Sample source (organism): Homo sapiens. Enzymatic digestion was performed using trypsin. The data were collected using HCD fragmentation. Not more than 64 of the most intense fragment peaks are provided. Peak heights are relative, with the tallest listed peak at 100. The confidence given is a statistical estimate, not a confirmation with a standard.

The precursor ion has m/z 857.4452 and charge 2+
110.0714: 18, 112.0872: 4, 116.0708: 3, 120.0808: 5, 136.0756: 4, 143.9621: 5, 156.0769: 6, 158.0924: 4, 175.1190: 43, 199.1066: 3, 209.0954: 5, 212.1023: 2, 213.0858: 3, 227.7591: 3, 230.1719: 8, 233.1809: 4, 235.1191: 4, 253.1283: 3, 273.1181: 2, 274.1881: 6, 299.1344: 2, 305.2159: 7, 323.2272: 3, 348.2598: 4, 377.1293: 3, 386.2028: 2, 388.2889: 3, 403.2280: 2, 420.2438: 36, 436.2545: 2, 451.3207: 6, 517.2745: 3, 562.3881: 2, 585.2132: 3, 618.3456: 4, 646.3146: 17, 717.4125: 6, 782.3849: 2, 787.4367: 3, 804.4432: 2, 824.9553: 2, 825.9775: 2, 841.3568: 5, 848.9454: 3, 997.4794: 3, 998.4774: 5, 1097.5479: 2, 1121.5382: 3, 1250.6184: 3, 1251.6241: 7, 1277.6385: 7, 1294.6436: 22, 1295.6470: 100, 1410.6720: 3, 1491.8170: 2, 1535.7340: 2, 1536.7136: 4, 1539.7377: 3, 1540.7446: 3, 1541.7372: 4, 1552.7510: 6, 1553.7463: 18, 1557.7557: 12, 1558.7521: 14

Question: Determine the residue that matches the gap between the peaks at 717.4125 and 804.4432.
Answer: The difference is 87.0307, which corresponds to serine (S), residue mass 87.0320.

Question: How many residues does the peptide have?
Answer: 12 amino acid residues.

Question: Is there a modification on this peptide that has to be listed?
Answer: Yes. Present: a TMTpro tag on the N-terminus.

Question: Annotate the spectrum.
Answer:
112.09,imm R-NH3
120.08,imm F
158.09,y1-NH3
175.12,y1
273.12,y2-NH3
305.22,intact tag
386.20,y3-NH3
403.23,y3
420.24,b1
618.35,b3
717.41,b4
782.38,y6
804.44,b5
848.95,parent-NH3++
997.48,y8
1277.64,y11-NH3
1294.64,y11

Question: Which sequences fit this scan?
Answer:
1. [TMTpro]-DPTVSQTFMLDR (near certain)

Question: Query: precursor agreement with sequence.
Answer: We calculate m/z 857.4437, so the error is +1.8 ppm.

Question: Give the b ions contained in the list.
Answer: b1, b3, b4 and b5.

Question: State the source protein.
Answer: General transcription factor 3C polypeptide 4 (GTF3C4, Q9UKN8), residues 138 to 149.